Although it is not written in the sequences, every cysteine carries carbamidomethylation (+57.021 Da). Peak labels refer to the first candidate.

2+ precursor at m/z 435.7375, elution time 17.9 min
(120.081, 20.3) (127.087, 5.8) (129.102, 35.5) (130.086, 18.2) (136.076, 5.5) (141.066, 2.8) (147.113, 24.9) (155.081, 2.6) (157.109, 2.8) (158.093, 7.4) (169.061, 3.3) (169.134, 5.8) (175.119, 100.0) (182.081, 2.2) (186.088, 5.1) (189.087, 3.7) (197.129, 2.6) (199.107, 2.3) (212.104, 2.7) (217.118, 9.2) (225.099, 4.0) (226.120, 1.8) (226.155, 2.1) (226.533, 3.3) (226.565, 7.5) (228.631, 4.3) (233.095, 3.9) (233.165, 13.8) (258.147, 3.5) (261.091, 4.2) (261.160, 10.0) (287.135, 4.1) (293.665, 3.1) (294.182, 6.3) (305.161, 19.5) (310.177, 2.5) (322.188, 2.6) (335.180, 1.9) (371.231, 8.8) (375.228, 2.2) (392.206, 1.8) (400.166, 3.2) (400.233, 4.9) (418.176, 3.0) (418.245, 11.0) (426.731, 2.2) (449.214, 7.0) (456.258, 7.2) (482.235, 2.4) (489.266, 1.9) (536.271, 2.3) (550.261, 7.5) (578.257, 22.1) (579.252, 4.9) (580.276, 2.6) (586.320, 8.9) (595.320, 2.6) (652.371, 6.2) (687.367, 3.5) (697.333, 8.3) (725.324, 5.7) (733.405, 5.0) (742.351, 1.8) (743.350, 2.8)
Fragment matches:
147.113 y1
733.405 y7
225.099 b2
482.235 b5
595.320 b6
129.102 y1-H2O
130.086 y1-NH3
258.147 y2-H2O
371.231 y3-H2O
426.731 prec-H2O++
Peptide call: HSLSGLEK (fairly high, 90%)
Calculated mass: 869.4607 Da; Precursor error: -0.3 ppm; Share of listed intensity explained: 21%; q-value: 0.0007; Residues the ladder does not order: L3-G5
Looks chimeric with: ANTPNLDK, charge 2, m/z 436.73; its peaks: b2 186.088, b3 287.135, y4 489.266, y5 586.320, y6 687.367

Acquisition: Biological source: Fervidobacterium pennivorans DSM 9078. Recorded for this sample: strain: DSM 9078; genome: CP003260. Digestion enzyme: trypsin. The spectra were recorded on Orbitrap Exploris 480.